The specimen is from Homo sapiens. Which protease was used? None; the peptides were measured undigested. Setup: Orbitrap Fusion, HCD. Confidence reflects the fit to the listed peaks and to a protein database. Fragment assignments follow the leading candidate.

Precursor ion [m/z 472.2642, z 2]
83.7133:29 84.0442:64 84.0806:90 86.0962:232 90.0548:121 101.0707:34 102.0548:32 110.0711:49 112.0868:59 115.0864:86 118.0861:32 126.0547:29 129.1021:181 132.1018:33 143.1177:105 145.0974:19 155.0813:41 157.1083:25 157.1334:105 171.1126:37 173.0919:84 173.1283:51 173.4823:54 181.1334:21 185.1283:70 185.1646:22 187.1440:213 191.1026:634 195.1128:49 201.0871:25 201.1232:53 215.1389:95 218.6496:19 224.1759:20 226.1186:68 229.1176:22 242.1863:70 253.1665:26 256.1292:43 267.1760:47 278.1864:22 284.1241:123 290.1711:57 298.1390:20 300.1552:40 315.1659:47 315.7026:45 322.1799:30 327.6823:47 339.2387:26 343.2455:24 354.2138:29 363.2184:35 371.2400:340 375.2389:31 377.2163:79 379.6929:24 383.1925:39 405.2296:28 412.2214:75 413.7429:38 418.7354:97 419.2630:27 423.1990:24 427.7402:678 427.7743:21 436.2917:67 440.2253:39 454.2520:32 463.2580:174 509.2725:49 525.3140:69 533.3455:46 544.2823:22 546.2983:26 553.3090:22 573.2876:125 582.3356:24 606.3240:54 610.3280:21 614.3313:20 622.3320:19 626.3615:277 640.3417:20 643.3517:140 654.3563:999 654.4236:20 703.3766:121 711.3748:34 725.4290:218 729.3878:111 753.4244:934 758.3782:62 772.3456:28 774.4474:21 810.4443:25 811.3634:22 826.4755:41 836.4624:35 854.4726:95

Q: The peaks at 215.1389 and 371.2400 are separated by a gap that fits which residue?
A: With a residue mass of 156.1011, arginine (R) matches the gap of 156.1011.

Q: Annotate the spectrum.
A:
ion	m/z
y1 +A	90.05
y2 +T	191.10
y3 +V	290.17
y6 +PGE	573.29
y7 +R	729.39
b2 +TL	215.14
b3 +R	371.24
b5 +PG	525.31
b6 +E	654.36
b6^2	327.68
b7 +V	753.42
b7^2	377.22
b8 +T	854.47
b8^2	427.74
y2-H2O	173.09
y7-H2O	711.37
b3-NH3	354.21
b8-H2O	836.46
b8-H2O^2	418.74
a2	187.14
a3	343.25
a6	626.36
a7	725.43
a8	826.48
prec-H2O^2	463.26
int(PG)	155.08
int(VT-CO)	173.13
int(VT)	201.12
int(EV)	229.12
int(PGE)	284.12
int(PGEV)	383.19
int(RPGE)	440.23
E-H2O immonium	84.04
L/I immonium	86.10
E immonium	102.05
R-NH3 immonium	112.09

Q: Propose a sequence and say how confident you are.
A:
1. TLRPGEVTA [99%]
Likely interfering peptide: KLPPPPPQA (2+), giving b2 242.19, y3 315.17, b3 339.24, y4 412.22, b4 436.29, y5 509.27, b5 533.35, y6 606.32, y7 703.38